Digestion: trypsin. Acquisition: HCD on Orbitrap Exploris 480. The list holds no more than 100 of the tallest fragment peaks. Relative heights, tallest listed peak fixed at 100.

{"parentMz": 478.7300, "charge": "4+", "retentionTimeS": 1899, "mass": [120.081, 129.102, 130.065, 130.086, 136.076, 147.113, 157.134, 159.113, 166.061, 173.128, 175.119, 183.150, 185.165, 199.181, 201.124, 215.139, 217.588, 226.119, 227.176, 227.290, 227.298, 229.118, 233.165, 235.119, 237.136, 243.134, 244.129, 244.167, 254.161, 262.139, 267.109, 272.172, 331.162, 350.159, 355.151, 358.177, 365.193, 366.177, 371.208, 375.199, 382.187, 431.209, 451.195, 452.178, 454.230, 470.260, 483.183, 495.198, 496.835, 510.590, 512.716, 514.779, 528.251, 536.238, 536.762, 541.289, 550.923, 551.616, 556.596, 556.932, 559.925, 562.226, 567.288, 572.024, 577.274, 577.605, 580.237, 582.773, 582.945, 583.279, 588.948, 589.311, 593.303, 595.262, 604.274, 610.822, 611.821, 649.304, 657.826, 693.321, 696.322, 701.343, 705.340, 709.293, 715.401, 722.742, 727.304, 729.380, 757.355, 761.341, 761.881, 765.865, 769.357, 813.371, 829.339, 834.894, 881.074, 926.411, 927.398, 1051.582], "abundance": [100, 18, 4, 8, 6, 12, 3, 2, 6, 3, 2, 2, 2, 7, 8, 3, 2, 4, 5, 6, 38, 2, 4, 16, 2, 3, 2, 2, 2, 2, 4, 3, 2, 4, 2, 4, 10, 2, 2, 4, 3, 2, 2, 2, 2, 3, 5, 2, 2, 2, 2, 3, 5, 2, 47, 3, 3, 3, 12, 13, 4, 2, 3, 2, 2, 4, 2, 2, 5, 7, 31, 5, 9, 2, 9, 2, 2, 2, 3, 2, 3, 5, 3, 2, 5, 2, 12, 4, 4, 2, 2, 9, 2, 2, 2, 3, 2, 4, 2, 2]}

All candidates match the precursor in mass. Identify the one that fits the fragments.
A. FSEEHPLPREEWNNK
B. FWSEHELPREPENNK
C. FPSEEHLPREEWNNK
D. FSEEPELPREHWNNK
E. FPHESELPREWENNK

FPHESELPREWENNK, labeled E. Totals of matched b and y ions: 9 for A, 4 for B, 10 for C, 4 for D and 13 for E.

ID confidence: 99%
Marked peaks: y(1)+ (147.113); y(3)+ (375.199); y(8)++ (536.762); y(8)+++ (358.177); y(9)++ (593.303); y(10)++ (657.826); y(11)++ (701.343); y(12)++ (765.865); y(13)+++ (556.596); y(14)+++ (588.948); b(3)+ (382.187); b(6)+ (727.304); b(12)++ (769.357); y(1)-H2O+ (129.102); y(1)-NH3+ (130.086); y(2)-NH3+ (244.129); y(8)-NH3++ (528.251); y(12)-NH3++ (757.355); b(6)-H2O+ (709.293); b(6)-H2O++ (355.151); b(11)-NH3++ (696.322); int EL-CO (215.139); int PH (235.119); int EL (243.134); int PR (254.161); int HE (267.109); int PHES (451.195); int HESE (483.183); int PHESE (580.237); int PHESEL (693.321); Imm-F (120.081); y(13)+++ M+1 (556.932)